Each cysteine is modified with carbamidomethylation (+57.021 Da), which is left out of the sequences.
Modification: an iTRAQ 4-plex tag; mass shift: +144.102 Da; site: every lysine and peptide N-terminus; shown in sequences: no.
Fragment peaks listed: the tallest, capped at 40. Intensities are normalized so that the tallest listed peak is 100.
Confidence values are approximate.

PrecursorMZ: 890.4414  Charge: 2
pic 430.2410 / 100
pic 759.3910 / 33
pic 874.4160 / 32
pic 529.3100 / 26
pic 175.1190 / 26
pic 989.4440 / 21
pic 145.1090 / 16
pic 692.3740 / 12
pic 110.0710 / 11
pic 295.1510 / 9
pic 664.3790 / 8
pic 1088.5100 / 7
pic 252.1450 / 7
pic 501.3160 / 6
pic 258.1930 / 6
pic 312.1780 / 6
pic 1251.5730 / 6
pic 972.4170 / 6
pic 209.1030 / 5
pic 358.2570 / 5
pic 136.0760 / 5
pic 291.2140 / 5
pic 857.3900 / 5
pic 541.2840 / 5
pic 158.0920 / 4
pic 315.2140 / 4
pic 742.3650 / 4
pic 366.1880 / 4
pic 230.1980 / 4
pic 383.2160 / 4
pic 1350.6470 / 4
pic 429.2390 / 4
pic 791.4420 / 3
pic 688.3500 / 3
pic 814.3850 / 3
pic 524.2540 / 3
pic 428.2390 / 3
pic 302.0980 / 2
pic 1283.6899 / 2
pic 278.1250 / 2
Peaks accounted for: 175.12 (y1) | 312.18 (y2) | 383.22 (y3) | 541.28 (y5) | 688.35 (y6) | 759.39 (y7) | 874.42 (y8) | 989.44 (y9) | 1088.51 (y10) | 1251.57 (y11) | 1350.65 (y12) | 258.19 (b1) | 315.21 (b2) | 430.24 (b3) | 529.31 (b4) | 692.37 (b5) | 791.44 (b6) | 158.09 (y1-NH3) | 295.15 (y2-NH3) | 366.19 (y3-NH3) | 524.25 (y5-NH3) | 742.37 (y7-NH3) | 857.39 (y8-NH3) | 972.42 (y9-NH3) | 230.20 (a1) | 501.32 (a4) | 664.38 (a5) | 209.10 (int AH) | 302.10 (int N[Deamidated]DA) | 110.07 (H immonium) | 136.08 (Y immonium) | 145.11 (intact tag)
ID: LGDVYVN[Deamidated]DAFGTAHR
Confidence: 0.99
Error: -1.5 ppm
Matched intensity: 93%
Bond coverage: 13 of 14
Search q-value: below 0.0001
Measured neutral mass: 1778.868 Da
Order not fixed by the main ion series: G11-T12

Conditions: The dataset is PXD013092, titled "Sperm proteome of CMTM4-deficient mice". The sample material stems from Mus musculus. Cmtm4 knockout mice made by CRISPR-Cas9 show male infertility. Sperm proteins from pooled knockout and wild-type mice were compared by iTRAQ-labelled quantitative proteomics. Recorded for this sample: material: sperm; itraq mix: Cmtm4 knockout and wild type. Digestion: trypsin. Note that the instrument was Q Exactive.